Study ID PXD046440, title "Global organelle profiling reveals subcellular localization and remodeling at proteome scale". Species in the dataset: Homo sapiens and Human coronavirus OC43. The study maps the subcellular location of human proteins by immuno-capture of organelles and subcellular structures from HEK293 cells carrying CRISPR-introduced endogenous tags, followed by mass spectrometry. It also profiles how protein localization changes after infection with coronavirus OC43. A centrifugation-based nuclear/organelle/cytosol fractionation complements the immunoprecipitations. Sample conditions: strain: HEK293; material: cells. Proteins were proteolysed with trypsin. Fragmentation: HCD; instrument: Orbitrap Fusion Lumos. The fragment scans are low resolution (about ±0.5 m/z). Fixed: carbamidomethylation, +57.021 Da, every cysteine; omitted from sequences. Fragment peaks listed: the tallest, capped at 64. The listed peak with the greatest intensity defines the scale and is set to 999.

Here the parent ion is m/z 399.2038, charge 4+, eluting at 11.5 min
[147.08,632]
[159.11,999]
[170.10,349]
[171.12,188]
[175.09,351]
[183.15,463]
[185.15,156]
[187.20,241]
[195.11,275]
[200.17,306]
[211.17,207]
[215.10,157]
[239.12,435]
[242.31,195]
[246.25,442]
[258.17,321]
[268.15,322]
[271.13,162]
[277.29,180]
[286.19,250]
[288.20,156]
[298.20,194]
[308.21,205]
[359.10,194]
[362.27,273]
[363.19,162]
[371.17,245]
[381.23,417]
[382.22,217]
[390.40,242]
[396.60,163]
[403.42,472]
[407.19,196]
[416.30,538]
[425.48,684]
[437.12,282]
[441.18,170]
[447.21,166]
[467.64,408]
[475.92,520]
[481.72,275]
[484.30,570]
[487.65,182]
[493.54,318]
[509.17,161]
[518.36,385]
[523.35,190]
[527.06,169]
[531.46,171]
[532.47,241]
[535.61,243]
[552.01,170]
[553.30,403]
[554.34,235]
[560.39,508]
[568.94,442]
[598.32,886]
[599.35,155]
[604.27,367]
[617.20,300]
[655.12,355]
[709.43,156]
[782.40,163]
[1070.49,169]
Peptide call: VWTHCQTQHGIVK
Conf.: 99%
Modified residues: only the fixed ones
Chemical formula: C70H108N22O19S
Precursor mass error: -1.3 ppm
Intensity explained: 31%
Bonds covered: 8 of 12
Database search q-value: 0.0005
From protein: Zinc finger and BTB domain-containing protein 21 (ZBTB21, Q9ULJ3)
Residues: 590-602
Taxon: Homo sapiens
Order not shown by the fragments: V1-W2, C5-Q6, T7-Q8, G10-I11
Fragment annotation:
[147.08,632] [y1]
[159.11,999] [imm. W]
[170.10,349] [n/a]
[171.12,188] [n/a]
[175.09,351] [n/a]
[183.15,463] [n/a]
[185.15,156] [n/a]
[187.20,241] [n/a]
[195.11,275] [n/a]
[200.17,306] [n/a]
[211.17,207] [n/a]
[215.10,157] [n/a]
[239.12,435] [n/a]
[242.31,195] [n/a]
[246.25,442] [y2]
[258.17,321] [a2]
[268.15,322] [b2-H2O]
[271.13,162] [n/a]
[277.29,180] [y5 2+]
[286.19,250] [b2]
[288.20,156] [n/a]
[298.20,194] [n/a]
[308.21,205] [n/a]
[359.10,194] [y3 or a3]
[362.27,273] [n/a]
[363.19,162] [n/a]
[371.17,245] [n/a]
[381.23,417] [n/a]
[382.22,217] [n/a]
[390.40,242] [n/a]
[396.60,163] [n/a]
[403.42,472] [y10 3+]
[407.19,196] [n/a]
[416.30,538] [y4]
[425.48,684] [n/a]
[437.12,282] [y11 3+]
[441.18,170] [n/a]
[447.21,166] [n/a]
[467.64,408] [n/a]
[475.92,520] [n/a]
[481.72,275] [n/a]
[484.30,570] [n/a]
[487.65,182] [n/a]
[493.54,318] [n/a]
[509.17,161] [n/a]
[518.36,385] [n/a]
[523.35,190] [n/a]
[527.06,169] [n/a]
[531.46,171] [n/a]
[532.47,241] [n/a]
[535.61,243] [n/a]
[552.01,170] [n/a]
[553.30,403] [y5]
[554.34,235] [n/a]
[560.39,508] [n/a]
[568.94,442] [n/a]
[598.32,886] [n/a]
[599.35,155] [n/a]
[604.27,367] [y10 2+]
[617.20,300] [n/a]
[655.12,355] [y11 2+]
[709.43,156] [n/a]
[782.40,163] [y7]
[1070.49,169] [y9]